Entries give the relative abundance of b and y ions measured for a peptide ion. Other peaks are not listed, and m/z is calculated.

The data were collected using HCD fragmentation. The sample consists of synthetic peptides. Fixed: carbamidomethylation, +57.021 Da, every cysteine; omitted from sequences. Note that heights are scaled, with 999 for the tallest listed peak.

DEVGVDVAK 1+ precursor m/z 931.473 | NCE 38
- 245.08	999 (b2)
- 401.17	390 (b4)
- 218.15	330 (y2)
- 344.15	290 (b3)
- 432.25	180 (y4)
- 147.11	160 (y1)
- 317.22	160 (y3)
- 588.34	90 (y6)
- 500.24	70 (b5)

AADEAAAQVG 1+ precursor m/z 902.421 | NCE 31
- 529.23	999 (b6)
- 458.19	879 (b5)
- 387.15	649 (b4)
- 600.26	589 (b7)
- 728.32	330 (b8)
- 258.11	230 (b3)
- 827.39	170 (b9)
- 143.08	120 (b2)
- 303.17	90 (y3)
- 445.24	40 (y5)

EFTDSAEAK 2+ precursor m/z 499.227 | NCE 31
- 721.34	999 (y7)
- 505.26	889 (y5)
- 620.29	839 (y6)
- 218.15	639 (y2)
- 418.23	280 (y4)
- 147.11	220 (y1)
- 347.19	180 (y3)
- 361.17	110 (y7^2+)
- 277.12	100 (b2)
- 868.40	40 (y8)

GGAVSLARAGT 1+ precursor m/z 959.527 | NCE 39
- 186.09	999 (b3)
- 372.19	705 (b5)
- 285.16	529 (b4)
- 712.41	517 (b8)
- 404.23	212 (y4)
- 485.27	188 (b6)
- 475.26	176 (y5)
- 840.47	141 (b10)
- 556.31	129 (b7)
- 588.35	129 (y6)
- 675.38	94 (y7)
- 783.45	59 (b9)
- 120.07	47 (y1)
- 248.12	47 (y3)
- 115.05	24 (b2)
- 177.09	24 (y2)
- 774.45	24 (y8)
- 845.48	24 (y9)
- 902.51	12 (y10)

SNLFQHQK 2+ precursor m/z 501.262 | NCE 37
- 202.08	999 (b2)
- 412.23	509 (y3)
- 687.36	380 (y5)
- 275.17	200 (y2)
- 800.44	160 (y6)
- 315.17	140 (b3)
- 540.29	120 (y4)
- 147.11	90 (y1)
- 400.72	60 (y6^2+)
- 344.18	20 (y5^2+)
- 727.35	10 (b6)

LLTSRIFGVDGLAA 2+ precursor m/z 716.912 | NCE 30
- 1159.65	999 (b11)
- 161.09	410 (y2)
- 1272.73	330 (b12)
- 987.60	300 (b9)
- 580.33	280 (b11^2+)
- 831.51	230 (b7)
- 227.18	210 (b2)
- 1102.63	170 (b10)
- 1206.65	140 (y12)
- 888.53	120 (b8)
- 684.44	110 (b6)
- 551.82	80 (b10^2+)
- 1018.57	60 (y10)
- 494.30	40 (b9^2+)
- 509.79	40 (y10^2+)
- 1105.60	40 (y11)
- 274.18	30 (y3)
- 446.22	30 (y5)
- 636.87	30 (b12^2+)
- 328.22	20 (b3)
- 444.77	20 (b8^2+)
- 602.31	20 (y7)
- 672.39	20 (b13^2+)
- 749.38	20 (y8)